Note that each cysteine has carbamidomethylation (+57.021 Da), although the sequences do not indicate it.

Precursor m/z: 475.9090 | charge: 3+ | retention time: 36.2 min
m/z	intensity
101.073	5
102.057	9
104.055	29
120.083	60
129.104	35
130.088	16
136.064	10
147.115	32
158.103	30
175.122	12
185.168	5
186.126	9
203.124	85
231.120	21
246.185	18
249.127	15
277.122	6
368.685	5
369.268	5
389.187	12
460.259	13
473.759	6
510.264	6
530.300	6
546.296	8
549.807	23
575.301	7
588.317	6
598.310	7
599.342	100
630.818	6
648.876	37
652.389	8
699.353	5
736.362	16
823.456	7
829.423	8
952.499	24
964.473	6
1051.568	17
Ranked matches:
* FEGKVEPESFEK (confidence 90%)
Chemical formula: C65H96N14O22 | Error: +16.0 ppm | Cleavages seen: 5 of 11 | Order not fixed by the main ion series: F1-E2, G3-K4, V5-E6, P7-E8, S9-E11
Annotated peaks: 102.06 immonium E | 120.08 immonium F | 129.10 y1-H2O | 130.09 y1-NH3 | 147.12 y1 | 249.13 a2 | 277.12 b2 | 368.69 y6++ | 510.26 y4 | 575.30 y10++ | 630.82 y11-H2O++ | 736.36 y6 | 964.47 y8

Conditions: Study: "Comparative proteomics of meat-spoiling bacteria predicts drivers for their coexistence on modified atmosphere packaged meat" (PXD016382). Sample details: material: bacterial cells; medium: meat simulation medium; time: exponential growth phase. Proteins were digested with trypsin. MS/MS on Q Exactive HF-X, fragmentation by HCD.